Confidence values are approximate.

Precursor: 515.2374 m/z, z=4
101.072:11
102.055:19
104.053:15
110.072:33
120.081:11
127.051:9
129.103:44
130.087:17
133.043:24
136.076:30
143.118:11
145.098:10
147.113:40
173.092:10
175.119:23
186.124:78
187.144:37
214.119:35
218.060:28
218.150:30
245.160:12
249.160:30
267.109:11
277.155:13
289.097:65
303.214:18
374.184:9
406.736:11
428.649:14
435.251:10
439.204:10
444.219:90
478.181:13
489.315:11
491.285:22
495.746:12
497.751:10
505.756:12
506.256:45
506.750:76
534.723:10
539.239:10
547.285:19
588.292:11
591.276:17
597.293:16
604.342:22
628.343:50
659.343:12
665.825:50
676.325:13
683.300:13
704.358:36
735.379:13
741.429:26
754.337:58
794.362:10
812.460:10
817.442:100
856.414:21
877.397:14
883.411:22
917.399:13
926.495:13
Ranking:
  C[+57.0215]GQEEHDVLLSNEEDRK (confidence 0.99)
Precursor mass error: +4.1 ppm
Protein: Testin (Tes, Q921W7)
Order not shown by the fragments: C1-G2, Q3-H6, S11-N12, E14-D15
Annotated peaks: y(1)-H2O = 129.103; y(1) = 147.113; immonium H = 110.072; b(2) = 218.060; a(1) = 133.043; y(4) = 547.285; immonium E = 102.055; y(2) = 303.214; y(1)-NH3 = 130.087; y(7) = 877.397; b(7)²⁺ = 428.649; y(5) = 676.325; b(8)²⁺ = 478.181; y(11)²⁺ = 659.343; y(8)²⁺ = 495.746; immonium Q = 101.072; y(7)²⁺ = 439.204; b(9)²⁺ = 534.723

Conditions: Derived from Mus musculus. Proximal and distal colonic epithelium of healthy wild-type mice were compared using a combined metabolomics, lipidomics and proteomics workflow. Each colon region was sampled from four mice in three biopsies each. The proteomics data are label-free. Recorded for this sample: genotype: wild type; health: healthy. The protease used was trypsin. The spectra come from Q Exactive HF-X, and fragmentation was by HCD.